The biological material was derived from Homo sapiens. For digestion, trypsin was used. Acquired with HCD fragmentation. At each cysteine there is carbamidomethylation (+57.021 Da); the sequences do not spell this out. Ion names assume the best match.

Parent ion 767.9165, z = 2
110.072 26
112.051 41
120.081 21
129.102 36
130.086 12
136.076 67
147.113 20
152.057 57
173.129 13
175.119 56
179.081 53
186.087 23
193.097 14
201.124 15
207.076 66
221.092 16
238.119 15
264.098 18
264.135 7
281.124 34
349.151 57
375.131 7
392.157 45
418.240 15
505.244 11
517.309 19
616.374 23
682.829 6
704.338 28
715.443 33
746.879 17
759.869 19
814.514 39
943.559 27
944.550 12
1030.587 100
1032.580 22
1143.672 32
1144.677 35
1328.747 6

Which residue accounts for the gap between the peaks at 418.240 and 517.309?
With a residue mass of 99.068, valine (V) matches the gap of 99.069.

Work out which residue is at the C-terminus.
Arginine, written R.

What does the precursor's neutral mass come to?
Neutral mass: 1533.818 Da; formula: (m/z − 1.00728) × 2.

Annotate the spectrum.
1030.587 → y9
136.076 → immonium Y
207.076 → b1
175.119 → y1
179.081 → a1
392.157 → b3
814.514 → y7
1144.677 → y10 isotope
715.443 → y6
1143.672 → y10
943.559 → y8
616.374 → y5
186.087 → GQ internal
517.309 → y4
264.098 → b2
201.124 → IS internal
418.240 → y3
173.129 → IS-CO internal
505.244 → b4
375.131 → b3-NH3
1328.747 → y12

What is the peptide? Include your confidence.
[+43.0058]-YGQISEVVVVKDR (confidence 99%)

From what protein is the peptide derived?
Cold-inducible RNA-binding protein (CIRBP, Q14011), residues 29 to 41.

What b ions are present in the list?
b1, b2, b3 and b4.